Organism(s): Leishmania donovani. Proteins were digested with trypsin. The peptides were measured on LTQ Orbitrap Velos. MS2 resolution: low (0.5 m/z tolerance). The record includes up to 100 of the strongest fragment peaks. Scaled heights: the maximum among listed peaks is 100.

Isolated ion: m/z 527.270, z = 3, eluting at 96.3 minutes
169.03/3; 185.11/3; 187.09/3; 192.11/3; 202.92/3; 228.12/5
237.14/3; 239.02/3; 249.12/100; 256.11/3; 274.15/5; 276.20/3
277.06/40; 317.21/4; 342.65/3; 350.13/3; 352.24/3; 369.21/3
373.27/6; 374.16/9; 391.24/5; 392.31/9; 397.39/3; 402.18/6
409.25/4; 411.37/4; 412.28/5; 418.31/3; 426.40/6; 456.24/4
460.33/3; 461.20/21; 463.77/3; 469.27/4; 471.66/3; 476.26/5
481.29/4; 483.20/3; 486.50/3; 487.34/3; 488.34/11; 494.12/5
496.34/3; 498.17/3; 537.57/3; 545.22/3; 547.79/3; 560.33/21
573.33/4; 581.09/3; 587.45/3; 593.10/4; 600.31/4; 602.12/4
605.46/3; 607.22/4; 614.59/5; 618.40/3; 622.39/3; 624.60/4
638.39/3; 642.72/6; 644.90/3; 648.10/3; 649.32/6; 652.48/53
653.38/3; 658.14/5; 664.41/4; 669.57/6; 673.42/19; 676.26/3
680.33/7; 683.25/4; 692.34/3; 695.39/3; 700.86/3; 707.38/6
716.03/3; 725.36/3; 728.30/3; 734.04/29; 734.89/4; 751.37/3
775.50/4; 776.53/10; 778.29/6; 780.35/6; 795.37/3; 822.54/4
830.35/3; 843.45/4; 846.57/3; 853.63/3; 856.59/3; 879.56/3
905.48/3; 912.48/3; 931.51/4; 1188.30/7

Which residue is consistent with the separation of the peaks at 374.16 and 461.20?
The two peaks differ by 87.04; this matches serine (S), residue mass 87.03.

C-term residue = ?
It is arginine (R).

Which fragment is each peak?
y(3): 374.16
y(4): 461.20
y(5): 560.33
y(6): 673.42
y(11)^2+: 652.48
y(12)^2+: 734.04
b(2): 277.06
b(3): 392.31
b(4)-18: 488.34
a(2): 249.12

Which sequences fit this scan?
  LYDNYTHIVSQAR (0.99)

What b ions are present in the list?
b2 and b3.

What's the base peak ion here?
You are looking at a(2) at m/z 249.12, which corresponds to the first 2 residues (LY), charge 1+, minus CO.